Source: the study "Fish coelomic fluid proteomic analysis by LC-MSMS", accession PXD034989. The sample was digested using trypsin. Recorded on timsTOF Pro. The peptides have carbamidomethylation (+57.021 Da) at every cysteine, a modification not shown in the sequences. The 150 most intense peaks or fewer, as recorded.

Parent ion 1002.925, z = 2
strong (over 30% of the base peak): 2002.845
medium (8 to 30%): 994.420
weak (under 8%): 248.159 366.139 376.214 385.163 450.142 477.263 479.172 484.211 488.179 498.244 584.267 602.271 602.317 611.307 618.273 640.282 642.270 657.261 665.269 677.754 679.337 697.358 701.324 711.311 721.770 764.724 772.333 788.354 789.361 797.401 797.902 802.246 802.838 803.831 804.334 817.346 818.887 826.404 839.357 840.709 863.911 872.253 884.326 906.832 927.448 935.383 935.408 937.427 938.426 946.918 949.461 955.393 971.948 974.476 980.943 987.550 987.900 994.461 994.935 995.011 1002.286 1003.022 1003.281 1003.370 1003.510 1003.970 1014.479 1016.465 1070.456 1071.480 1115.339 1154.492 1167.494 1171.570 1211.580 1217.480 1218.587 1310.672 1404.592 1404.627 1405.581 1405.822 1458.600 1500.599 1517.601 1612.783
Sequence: LSEASNWM(ox)DEEGYTAGTK, fairly high, 90%
PTMs: oxidation on M8; Formula: C84H125N21O34S; Intensity explained: 14%; Bond coverage: 9 of 17; Observed mass: 2003.835 Da; Residues whose order the peaks leave open: L1-A4, D9-E11, G12-Y13, A15-G16, T17-K18
Annotation:
- 248.159: y2
- 376.214: y4
- 477.263: y5
- 584.267: b6-H2O
- 602.271: b6
- 679.337: y7-H2O
- 697.358: y7
- 788.354: b7
- 802.838: y14 2+
- 935.383: b8
- 937.427: y9-H2O
- 994.420: parent-NH3 2+
- 1070.456: y10
- 1217.480: y11
- 1500.599: y13-NH3
- 1517.601: y13